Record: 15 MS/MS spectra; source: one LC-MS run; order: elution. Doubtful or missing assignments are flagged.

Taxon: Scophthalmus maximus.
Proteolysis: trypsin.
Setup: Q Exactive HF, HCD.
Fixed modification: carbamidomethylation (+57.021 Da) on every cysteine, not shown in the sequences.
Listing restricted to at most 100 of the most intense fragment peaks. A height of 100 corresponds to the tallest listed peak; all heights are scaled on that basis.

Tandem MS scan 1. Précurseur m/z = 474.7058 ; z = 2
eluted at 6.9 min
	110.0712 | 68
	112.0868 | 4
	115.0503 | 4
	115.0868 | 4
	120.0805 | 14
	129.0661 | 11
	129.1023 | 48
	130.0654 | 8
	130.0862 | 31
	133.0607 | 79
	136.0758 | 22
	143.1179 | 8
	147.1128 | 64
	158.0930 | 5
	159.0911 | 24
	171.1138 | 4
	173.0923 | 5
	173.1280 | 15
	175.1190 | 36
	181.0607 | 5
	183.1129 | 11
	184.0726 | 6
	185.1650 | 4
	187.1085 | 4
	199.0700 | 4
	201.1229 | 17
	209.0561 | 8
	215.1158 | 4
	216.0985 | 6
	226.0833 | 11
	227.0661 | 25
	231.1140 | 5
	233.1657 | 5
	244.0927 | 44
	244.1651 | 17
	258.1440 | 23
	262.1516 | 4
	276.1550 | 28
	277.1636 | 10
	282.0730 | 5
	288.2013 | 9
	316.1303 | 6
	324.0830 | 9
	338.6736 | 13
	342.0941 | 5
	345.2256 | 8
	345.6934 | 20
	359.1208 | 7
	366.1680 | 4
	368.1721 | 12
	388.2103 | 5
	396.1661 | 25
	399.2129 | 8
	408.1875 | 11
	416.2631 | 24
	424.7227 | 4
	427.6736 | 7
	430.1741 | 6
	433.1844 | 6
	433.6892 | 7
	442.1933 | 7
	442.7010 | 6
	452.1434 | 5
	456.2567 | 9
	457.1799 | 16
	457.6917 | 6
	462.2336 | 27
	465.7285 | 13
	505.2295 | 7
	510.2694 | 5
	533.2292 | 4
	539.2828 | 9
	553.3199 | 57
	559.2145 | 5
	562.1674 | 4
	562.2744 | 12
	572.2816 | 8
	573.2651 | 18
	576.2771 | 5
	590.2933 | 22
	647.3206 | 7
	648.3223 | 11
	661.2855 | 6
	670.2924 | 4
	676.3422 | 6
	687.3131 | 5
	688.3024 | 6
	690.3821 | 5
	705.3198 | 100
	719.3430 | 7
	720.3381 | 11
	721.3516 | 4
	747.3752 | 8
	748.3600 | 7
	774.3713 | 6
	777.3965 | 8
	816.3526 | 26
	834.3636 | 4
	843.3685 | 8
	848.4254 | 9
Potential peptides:
#1 DQDQWEK, 90%
Explained intensity: 39% | Neutral mass: 947.397 Da
Peak assignments: [(705.3198, "y_5"), (147.1128, "y_1"), (129.1023, "y_1-H2O"), (244.0927, "b_2"), (130.0862, "y_1-NH3"), (276.1550, "y_2"), (462.2336, "y_3"), (816.3526, "y_6-NH3"), (227.0661, "b_2-NH3"), (159.0911, "imm W"), (258.1440, "y_2-H2O"), (590.2933, "y_4"), (573.2651, "y_4-NH3"), (226.0833, "b_2-H2O"), (408.1875, "y_6-H2O^2"), (572.2816, "y_4-H2O"), (359.1208, "b_3"), (216.0985, "a_2"), (430.1741, "internal DQW"), (342.0941, "b_3-NH3"), (687.3131, "y_5-H2O"), (559.2145, "internal DQWE")]

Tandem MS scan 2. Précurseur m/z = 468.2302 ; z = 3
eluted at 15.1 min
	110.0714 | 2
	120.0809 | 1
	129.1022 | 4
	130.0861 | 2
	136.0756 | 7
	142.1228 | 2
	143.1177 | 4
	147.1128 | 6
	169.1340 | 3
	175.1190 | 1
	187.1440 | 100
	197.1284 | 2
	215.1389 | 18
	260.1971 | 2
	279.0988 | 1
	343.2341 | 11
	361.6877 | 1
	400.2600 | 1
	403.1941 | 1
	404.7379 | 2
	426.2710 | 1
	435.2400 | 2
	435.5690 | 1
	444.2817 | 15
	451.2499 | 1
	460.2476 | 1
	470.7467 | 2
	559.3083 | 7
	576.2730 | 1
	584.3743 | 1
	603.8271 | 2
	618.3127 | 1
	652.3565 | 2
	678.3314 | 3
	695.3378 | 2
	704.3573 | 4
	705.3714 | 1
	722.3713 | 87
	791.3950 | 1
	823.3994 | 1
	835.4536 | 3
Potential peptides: no peptide assigned
Neutral mass: 1401.669 Da

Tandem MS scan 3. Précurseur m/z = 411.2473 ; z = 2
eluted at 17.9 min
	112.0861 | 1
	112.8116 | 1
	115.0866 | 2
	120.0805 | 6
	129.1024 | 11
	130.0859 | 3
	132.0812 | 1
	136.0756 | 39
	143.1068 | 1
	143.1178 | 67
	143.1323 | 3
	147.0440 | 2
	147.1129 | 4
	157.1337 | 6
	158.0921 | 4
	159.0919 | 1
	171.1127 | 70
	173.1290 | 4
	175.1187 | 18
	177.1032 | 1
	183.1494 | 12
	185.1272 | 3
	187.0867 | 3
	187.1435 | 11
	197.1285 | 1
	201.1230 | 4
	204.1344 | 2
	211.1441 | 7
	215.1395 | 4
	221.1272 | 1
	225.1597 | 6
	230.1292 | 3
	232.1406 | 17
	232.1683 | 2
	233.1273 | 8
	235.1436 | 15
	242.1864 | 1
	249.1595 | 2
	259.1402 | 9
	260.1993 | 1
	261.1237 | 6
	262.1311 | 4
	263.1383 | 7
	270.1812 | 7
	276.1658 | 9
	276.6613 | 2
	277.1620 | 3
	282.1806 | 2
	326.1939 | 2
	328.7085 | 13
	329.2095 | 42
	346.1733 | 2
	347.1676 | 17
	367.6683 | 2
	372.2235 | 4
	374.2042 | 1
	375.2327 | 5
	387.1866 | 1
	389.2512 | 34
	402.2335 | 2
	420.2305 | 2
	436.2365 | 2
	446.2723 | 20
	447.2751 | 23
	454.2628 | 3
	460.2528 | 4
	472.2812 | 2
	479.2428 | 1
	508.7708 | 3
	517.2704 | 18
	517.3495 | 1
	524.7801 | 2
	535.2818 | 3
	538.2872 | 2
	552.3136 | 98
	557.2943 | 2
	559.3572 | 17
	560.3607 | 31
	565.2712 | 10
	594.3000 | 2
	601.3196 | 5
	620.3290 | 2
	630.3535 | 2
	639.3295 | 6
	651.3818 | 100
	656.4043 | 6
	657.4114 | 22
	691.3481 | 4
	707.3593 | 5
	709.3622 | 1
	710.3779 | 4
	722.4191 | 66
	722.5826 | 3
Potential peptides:
#1 VAVYITR, 95%
Explained intensity: 56% | Neutral mass: 820.480 Da
Peak assignments: [(651.3818, "y_5"), (552.3136, "y_4"), (171.1127, "b_2"), (143.1178, "a_2"), (722.4191, "y_6"), (136.0756, "imm Y"), (389.2512, "y_3"), (175.1187, "y_1"), (235.1436, "internal VY-CO"), (259.1402, "y_2-NH3"), (276.1658, "y_2"), (270.1812, "b_3"), (263.1383, "internal VY"), (158.0921, "y_1-NH3"), (372.2235, "y_3-NH3"), (535.2818, "y_4-NH3"), (276.6613, "y_4^2"), (326.1939, "y_5^2"), (242.1864, "a_3"), (112.0861, "imm R-NH3")]
Likely interfering peptide: TLKEELGIDGR (3+, m/z 410.89): b_2 215.1395, y_2 232.1406, y_3 347.1676, y_4 460.2528, y_5 517.2704, b_5 601.3196, y_6 630.3535

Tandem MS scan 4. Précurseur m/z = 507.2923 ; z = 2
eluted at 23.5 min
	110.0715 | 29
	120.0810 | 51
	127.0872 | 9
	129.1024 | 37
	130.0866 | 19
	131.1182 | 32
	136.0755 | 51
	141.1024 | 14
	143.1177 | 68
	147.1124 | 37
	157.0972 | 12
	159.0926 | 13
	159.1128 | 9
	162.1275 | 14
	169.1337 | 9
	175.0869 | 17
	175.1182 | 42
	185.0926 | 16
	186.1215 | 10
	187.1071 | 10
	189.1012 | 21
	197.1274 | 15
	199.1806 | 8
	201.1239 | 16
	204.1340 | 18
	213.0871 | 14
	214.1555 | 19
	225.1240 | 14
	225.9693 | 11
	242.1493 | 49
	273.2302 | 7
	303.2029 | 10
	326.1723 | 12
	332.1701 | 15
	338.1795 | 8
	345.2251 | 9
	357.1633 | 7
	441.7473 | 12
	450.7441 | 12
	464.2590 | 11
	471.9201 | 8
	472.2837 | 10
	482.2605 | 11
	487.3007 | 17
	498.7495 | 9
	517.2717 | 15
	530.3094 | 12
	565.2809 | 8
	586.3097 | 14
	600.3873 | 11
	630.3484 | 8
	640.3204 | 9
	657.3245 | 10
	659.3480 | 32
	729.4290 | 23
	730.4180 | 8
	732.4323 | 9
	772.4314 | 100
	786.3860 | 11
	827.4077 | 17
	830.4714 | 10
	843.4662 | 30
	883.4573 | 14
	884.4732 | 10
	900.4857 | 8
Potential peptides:
#1 LQLENAGLR, 90%
Explained intensity: 27% | Neutral mass: 1012.570 Da
Peak assignments: [(772.4314, "y_7"), (242.1493, "b_2"), (175.1182, "y_1"), (659.3480, "y_6"), (214.1555, "a_2"), (883.4573, "y_8-NH3"), (225.1240, "b_2-NH3"), (441.7473, "y_8-H2O^2"), (450.7441, "y_8^2"), (530.3094, "y_5"), (345.2251, "y_3"), (900.4857, "y_8")]

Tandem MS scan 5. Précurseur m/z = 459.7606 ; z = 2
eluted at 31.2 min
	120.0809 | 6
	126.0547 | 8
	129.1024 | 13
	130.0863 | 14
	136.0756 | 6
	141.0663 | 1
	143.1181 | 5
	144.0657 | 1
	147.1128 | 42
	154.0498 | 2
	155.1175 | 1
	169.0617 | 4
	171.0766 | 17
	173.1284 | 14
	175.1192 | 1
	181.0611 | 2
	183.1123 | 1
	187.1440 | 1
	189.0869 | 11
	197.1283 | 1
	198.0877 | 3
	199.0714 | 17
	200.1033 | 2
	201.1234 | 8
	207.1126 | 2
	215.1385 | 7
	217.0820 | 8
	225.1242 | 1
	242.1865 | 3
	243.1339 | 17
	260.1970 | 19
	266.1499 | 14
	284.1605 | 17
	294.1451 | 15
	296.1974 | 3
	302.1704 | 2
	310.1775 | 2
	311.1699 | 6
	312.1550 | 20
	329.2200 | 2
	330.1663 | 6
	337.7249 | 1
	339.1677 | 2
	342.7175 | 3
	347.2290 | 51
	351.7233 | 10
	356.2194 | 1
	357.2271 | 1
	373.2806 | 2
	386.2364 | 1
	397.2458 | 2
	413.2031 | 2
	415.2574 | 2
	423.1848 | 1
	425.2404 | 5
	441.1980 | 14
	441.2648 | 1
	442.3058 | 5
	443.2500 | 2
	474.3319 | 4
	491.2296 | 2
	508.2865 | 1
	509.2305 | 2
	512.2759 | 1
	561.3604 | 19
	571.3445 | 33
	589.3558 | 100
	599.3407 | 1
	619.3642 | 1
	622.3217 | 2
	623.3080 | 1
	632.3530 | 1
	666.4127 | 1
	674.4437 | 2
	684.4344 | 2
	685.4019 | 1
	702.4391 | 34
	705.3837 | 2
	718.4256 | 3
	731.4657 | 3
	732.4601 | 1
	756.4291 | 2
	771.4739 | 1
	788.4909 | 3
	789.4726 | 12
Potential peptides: unidentified
Neutral mass: 917.507 Da

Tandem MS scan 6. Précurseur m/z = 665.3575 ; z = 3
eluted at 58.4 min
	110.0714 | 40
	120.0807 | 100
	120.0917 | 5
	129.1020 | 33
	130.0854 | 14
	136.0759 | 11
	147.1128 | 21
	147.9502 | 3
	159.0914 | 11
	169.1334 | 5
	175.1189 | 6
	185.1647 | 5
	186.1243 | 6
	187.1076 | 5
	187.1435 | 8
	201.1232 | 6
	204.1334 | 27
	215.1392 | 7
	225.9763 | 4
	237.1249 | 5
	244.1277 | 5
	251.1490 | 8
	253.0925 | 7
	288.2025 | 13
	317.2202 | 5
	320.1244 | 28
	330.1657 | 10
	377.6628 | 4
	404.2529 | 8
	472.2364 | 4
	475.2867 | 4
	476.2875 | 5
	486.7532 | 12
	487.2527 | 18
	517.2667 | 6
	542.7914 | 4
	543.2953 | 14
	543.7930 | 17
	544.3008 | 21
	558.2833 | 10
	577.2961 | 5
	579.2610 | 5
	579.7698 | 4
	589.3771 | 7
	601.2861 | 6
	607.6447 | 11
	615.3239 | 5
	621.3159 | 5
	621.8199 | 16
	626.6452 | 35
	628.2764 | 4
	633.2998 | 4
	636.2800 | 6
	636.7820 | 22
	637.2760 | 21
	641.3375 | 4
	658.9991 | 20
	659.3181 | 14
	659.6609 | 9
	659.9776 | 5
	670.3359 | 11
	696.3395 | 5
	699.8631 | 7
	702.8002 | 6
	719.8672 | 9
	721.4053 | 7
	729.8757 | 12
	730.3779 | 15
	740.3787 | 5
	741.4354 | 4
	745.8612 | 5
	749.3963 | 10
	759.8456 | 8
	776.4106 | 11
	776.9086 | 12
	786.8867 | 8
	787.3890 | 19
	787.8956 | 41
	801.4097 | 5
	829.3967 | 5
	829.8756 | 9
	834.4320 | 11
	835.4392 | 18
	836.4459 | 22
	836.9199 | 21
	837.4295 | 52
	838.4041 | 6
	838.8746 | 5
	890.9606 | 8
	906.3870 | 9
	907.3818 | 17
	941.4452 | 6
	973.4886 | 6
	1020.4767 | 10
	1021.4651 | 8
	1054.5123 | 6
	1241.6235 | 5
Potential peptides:
#1 LTDIIVGEVLHGADGTDIR, 90%
Explained intensity: 14% | Neutral mass: 1993.051 Da
Peak assignments: [(110.0714, "imm H"), (487.2527, "y_4-NH3"), (288.2025, "y_2"), (776.9086, "y_15^2+i"), (776.4106, "y_15^2"), (670.3359, "y_13^2"), (330.1657, "b_3"), (719.8672, "y_14^2"), (187.1435, "a_2"), (215.1392, "b_2"), (941.4452, "y_9"), (175.1189, "y_1"), (577.2961, "y_11^2"), (244.1277, "y_4-NH3^2")]

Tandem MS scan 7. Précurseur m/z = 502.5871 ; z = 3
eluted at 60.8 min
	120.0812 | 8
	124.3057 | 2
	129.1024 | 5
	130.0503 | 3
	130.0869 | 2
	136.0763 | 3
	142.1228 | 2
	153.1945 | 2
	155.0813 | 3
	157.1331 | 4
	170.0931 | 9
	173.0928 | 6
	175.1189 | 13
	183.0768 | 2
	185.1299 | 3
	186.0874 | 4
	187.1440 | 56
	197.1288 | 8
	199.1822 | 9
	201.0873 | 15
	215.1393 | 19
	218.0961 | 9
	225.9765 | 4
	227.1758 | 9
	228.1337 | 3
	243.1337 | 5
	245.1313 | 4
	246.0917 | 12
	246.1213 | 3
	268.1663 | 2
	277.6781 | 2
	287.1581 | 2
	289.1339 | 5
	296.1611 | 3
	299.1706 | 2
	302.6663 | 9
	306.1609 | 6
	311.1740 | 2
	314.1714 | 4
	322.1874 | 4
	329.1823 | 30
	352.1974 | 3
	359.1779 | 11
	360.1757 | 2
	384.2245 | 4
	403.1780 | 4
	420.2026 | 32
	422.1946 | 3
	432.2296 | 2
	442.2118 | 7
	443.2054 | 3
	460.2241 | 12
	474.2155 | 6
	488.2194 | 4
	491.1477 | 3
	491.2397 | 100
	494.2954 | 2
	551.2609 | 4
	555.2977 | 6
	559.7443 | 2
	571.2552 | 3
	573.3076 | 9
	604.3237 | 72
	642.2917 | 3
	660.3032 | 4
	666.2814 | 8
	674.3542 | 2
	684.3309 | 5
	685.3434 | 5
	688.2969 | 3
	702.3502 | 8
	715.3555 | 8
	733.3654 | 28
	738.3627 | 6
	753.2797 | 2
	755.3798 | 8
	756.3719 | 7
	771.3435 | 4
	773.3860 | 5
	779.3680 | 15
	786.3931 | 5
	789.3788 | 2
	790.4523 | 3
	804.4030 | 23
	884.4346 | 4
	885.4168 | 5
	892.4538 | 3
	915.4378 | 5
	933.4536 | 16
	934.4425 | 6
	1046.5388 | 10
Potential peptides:
#1 DTRSIEEAMNAIR, 25%
#2 DTRSIEAEMNAIR, 10%
Neutral mass: 1504.739 Da
Peak assignments, assuming the first: [(604.3237, "y_5"), (804.4030, "y_7"), (933.4536, "y_8"), (175.1189, "y_1"), (460.2241, "b_4"), (1046.5388, "y_9"), (302.6663, "y_5^2"), (573.3076, "b_5"), (702.3502, "b_6"), (442.2118, "b_4-H2O"), (555.2977, "b_5-H2O"), (885.4168, "b_8-NH3"), (684.3309, "b_6-H2O"), (786.3931, "y_7-H2O"), (915.4378, "y_8-H2O"), (884.4346, "b_8-H2O"), (443.2054, "b_8-NH3^2"), (674.3542, "a_6"), (287.1581, "b_5^2")]

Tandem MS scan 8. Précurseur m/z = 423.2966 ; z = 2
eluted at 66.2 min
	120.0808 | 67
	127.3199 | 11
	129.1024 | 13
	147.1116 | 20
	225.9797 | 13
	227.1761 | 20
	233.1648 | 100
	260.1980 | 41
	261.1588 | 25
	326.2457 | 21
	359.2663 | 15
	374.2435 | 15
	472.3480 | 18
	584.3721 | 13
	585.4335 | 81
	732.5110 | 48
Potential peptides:
#1 LFLLVIK, 95%
Explained intensity: 93% | Neutral mass: 844.579 Da
Peak assignments: [(233.1648, "a_2"), (585.4335, "y_5"), (120.0808, "imm F"), (732.5110, "y_6"), (260.1980, "y_2"), (261.1588, "b_2"), (326.2457, "internal LLV"), (227.1761, "internal LL"), (147.1116, "y_1"), (472.3480, "y_4"), (374.2435, "b_3"), (359.2663, "y_3"), (129.1024, "y_1-H2O")]

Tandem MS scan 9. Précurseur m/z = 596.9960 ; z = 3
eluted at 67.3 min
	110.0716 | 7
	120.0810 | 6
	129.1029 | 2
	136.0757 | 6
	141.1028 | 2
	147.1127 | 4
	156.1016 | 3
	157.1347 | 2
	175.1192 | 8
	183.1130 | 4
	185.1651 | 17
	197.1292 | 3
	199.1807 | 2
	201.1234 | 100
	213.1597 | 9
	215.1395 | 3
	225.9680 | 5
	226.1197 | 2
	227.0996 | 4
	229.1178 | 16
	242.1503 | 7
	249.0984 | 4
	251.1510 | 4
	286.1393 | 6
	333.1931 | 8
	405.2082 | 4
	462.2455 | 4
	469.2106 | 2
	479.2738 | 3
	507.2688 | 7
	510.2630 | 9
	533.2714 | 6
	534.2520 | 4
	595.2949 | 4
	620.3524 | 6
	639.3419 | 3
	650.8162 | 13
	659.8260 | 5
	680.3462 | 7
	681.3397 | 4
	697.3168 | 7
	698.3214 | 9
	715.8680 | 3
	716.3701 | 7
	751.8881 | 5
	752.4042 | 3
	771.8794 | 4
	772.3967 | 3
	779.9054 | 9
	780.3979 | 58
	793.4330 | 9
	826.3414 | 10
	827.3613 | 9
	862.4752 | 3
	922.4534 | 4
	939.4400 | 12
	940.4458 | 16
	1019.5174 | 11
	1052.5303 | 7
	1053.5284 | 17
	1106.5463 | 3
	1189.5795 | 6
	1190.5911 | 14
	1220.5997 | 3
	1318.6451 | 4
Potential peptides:
#1 IVAATLNSPELFAEWK, 90%
Explained intensity: 31% | Neutral mass: 1787.966 Da
Peak assignments: [(780.3979, "y_14-NH3^2"), (185.1651, "a_2"), (1019.5174, "y_8"), (779.9054, "y_14-H2O^2"), (793.4330, "y_6"), (213.1597, "b_2"), (510.2630, "y_8^2"), (333.1931, "y_2"), (242.1503, "internal VAA"), (680.3462, "y_5"), (533.2714, "y_4"), (120.0810, "imm F"), (922.4534, "y_7"), (147.1127, "y_1"), (1106.5463, "y_9"), (1220.5997, "y_10"), (129.1029, "y_1-H2O")]
Likely interfering peptide: DLGAIQHLLEYETER (3+, m/z 596.30): y_1 175.1192, b_2 229.1178, b_3 286.1393, y_3 405.2082, y_4 534.2520, y_5 697.3168, y_7 939.4400, y_8 1052.5303, y_9 1189.5795

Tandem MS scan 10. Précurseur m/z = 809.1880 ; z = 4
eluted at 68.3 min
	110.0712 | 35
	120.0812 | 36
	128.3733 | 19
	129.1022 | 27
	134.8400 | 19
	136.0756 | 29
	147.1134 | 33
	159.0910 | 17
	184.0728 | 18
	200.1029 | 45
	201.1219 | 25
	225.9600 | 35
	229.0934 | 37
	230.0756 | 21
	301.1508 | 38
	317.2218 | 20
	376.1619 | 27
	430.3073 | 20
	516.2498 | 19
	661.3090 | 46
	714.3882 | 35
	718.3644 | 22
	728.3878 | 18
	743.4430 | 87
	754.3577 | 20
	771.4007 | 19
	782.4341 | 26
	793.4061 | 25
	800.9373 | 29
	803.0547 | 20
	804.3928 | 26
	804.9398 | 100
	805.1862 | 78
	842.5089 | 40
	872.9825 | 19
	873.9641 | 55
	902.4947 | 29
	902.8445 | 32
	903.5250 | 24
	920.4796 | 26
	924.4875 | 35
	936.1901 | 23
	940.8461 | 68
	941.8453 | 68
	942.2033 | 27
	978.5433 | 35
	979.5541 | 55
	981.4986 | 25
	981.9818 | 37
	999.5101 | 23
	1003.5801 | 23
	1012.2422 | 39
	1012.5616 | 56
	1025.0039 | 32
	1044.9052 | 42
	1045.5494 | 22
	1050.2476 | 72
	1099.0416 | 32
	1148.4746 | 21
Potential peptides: unidentified
Neutral mass: 3232.723 Da

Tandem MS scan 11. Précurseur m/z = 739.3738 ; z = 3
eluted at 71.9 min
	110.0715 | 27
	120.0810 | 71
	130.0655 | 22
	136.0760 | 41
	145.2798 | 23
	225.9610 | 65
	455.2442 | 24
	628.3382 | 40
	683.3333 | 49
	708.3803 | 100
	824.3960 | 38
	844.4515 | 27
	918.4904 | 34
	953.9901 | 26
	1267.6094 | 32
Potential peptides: not identified
Neutral mass: 2215.100 Da

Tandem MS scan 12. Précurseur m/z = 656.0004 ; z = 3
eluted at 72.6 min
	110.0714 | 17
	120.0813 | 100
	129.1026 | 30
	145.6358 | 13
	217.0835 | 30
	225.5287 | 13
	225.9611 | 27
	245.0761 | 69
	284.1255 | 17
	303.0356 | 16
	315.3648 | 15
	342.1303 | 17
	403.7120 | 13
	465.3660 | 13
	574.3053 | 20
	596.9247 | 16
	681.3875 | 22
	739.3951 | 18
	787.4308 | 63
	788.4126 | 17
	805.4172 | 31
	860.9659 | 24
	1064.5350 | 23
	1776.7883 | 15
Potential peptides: none found
Neutral mass: 1964.979 Da

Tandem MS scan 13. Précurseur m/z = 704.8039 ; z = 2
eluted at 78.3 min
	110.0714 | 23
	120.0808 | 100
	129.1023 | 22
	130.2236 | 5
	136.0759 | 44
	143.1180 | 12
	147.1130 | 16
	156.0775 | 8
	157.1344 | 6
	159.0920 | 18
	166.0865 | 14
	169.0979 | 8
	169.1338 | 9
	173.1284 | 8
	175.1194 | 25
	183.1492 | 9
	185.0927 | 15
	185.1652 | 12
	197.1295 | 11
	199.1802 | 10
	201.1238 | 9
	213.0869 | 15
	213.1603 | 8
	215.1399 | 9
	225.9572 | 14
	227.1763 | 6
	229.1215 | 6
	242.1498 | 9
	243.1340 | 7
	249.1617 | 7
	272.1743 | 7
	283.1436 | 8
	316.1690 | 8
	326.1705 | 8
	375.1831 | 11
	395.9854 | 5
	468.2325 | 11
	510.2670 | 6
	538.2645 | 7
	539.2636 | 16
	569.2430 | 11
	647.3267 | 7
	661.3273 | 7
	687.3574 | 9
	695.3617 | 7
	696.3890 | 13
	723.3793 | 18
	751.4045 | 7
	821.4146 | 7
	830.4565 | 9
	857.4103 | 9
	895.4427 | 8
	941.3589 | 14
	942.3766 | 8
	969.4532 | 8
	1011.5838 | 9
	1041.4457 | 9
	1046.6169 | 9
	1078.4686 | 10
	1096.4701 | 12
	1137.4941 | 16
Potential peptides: not identified
Neutral mass: 1407.593 Da

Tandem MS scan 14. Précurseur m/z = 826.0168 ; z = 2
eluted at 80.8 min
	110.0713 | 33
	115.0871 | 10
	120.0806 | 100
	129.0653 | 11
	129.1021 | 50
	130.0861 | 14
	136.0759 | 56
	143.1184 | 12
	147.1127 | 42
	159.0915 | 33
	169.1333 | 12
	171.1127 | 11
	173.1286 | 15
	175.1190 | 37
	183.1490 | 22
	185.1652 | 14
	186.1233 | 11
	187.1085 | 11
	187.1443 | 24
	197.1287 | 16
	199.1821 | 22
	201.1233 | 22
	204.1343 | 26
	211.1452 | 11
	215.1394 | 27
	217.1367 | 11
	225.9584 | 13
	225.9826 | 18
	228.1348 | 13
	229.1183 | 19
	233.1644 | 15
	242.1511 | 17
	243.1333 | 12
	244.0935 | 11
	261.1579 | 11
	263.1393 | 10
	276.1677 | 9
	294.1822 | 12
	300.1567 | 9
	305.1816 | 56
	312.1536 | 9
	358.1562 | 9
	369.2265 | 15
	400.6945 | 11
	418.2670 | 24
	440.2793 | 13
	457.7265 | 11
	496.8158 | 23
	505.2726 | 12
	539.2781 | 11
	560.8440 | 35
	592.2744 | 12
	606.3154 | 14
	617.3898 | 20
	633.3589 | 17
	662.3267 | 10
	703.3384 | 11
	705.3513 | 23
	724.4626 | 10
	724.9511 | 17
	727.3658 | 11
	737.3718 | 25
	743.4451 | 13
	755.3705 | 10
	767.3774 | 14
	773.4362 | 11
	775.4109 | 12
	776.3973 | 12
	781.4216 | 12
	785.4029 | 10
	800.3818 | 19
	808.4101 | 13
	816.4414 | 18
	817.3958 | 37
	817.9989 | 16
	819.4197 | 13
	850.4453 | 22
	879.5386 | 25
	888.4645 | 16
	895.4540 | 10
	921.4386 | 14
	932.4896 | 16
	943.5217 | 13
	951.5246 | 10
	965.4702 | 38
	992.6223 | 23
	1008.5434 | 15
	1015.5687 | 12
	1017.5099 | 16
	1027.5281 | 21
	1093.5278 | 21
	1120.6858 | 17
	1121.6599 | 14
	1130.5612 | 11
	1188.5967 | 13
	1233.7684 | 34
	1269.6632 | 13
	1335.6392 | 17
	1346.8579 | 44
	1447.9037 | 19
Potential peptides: no reliable match
Neutral mass: 1650.019 Da
A peptide near this m/z would explain some peaks: TM[Oxidation]RDPSLPLLELQDIMTSVSGR (3+, m/z 825.76): y_1 175.1190, y_5 505.2726, y_8 850.4453, y_9 965.4702, b_9 1027.5281, y_10 1093.5278

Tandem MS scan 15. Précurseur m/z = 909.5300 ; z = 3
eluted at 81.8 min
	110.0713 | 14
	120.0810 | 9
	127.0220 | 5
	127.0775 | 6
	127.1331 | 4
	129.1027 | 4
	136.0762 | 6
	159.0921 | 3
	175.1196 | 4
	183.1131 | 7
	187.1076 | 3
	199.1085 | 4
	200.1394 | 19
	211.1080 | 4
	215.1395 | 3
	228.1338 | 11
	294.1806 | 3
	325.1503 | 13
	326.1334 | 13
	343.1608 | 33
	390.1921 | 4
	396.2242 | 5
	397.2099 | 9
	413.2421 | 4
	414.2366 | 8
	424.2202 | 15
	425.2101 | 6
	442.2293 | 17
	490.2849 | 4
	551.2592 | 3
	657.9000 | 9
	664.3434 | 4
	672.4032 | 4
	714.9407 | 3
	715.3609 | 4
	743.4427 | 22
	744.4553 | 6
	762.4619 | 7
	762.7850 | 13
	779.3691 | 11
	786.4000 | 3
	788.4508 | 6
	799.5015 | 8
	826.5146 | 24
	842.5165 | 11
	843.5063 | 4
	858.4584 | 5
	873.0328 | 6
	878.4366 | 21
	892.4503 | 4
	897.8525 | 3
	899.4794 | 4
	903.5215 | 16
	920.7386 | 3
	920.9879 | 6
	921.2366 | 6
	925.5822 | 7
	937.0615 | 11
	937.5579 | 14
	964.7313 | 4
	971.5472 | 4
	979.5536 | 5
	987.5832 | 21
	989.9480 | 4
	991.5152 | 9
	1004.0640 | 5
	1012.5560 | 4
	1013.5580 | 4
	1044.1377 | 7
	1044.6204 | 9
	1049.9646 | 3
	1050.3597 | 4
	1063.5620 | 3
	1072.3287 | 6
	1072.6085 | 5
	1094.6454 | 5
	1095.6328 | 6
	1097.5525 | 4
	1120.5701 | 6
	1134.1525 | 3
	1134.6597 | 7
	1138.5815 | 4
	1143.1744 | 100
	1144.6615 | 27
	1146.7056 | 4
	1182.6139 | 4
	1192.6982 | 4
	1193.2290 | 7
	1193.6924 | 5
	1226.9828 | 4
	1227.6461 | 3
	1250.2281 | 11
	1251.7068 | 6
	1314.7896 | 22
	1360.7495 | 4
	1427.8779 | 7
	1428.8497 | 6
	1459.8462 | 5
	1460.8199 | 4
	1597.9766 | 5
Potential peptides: no confident match
Neutral mass: 2725.568 Da